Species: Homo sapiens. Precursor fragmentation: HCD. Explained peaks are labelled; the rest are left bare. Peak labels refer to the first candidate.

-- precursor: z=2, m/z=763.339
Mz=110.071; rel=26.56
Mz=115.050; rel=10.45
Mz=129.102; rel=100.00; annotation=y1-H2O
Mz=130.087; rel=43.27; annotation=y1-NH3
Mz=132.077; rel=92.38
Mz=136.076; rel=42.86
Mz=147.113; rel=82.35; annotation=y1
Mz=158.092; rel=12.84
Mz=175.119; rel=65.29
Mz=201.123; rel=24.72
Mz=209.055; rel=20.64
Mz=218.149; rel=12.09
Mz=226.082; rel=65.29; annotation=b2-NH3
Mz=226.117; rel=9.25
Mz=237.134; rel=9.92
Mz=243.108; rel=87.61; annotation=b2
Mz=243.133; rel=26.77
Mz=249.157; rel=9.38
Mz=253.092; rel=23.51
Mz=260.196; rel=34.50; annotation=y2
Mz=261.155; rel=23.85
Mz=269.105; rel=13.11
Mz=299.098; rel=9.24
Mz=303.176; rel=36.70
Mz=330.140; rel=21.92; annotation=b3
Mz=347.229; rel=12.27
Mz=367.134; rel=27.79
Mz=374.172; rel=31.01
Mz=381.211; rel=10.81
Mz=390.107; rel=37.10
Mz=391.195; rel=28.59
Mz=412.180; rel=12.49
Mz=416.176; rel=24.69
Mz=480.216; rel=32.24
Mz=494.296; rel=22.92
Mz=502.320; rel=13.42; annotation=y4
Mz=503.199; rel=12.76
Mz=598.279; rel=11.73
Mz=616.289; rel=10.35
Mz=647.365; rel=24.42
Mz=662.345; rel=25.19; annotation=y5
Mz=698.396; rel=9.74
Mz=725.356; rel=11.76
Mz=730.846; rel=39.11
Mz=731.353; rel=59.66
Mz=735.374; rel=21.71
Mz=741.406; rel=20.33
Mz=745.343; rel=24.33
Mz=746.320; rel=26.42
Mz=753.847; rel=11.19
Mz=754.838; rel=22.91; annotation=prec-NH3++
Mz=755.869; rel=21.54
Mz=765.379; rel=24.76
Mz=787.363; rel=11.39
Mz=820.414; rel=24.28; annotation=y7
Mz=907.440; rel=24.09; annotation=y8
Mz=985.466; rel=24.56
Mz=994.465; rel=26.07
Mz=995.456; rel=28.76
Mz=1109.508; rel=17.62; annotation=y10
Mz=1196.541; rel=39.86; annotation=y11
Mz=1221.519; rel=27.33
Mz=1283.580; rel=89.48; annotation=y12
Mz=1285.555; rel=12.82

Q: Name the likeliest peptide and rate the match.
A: {"NQSSDSSSAC(+57.02)LEIK": "fairly confident, 90%"}

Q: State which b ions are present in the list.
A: b2 and b3.

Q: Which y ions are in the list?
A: y1, y2, y4, y5, y7, y8, y10, y11 and y12.